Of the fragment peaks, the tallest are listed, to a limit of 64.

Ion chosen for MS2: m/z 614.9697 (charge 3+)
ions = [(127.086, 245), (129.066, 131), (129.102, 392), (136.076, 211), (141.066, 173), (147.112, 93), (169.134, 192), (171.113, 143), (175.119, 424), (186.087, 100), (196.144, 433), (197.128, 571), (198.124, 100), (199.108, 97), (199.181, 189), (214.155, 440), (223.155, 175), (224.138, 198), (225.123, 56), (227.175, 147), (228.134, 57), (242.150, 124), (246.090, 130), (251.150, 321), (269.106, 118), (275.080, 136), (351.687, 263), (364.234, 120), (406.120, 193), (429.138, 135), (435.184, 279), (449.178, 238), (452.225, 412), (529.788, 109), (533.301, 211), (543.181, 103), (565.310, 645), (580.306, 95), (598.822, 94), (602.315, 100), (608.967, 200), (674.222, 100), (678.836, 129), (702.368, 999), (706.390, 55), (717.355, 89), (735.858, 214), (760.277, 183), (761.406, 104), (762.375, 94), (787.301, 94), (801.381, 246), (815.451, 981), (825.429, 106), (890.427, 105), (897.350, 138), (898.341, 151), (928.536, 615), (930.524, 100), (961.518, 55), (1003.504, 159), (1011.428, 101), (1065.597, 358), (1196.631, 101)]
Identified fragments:
y5	702.368
y6	815.451
y4	565.310
y7	928.536
a2	214.155
y1	175.119
y3	452.225
y8	1065.597
internal HI	251.150
y5 2+	351.687
y12 2+	801.381
b7-H2O 2+	449.178
y11 2+	735.858
y8 2+	533.301
imm Y	136.076
parent-H2O 3+	608.967
b2-H2O	224.138
internal MNC(cam)	406.120
internal II-CO	199.181
internal HI-CO	223.155
b7-NH3	898.341
internal II	227.175
b7-H2O	897.350
internal NC(cam)	275.080
internal C(cam)MH	429.138
internal MN	246.090
y10 2+	678.836
b2	242.150
internal HII	364.234
internal MH	269.106
internal NC(cam)MH	543.181
y9	1196.631
b8-NH3	1011.428
y9 2+	598.822
b2-NH3	225.123
Peptide call: QLMNC(cam)MHIIHLYNR (99%)
Modifications: carbamidomethylation on C5; Formula: C79H127N25O20S3; Monoisotopic mass: 1841.8851 Da; Intensity explained: 67%; Bond coverage: 11 of 13; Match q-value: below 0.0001; Order not fixed by the main ion series: Q1-L2, Y12-N13

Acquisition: Sample from Dreissena polymorpha. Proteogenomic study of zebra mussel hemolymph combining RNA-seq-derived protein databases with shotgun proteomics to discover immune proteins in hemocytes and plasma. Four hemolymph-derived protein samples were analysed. Digest: trypsin. Spectra were acquired on Q Exactive.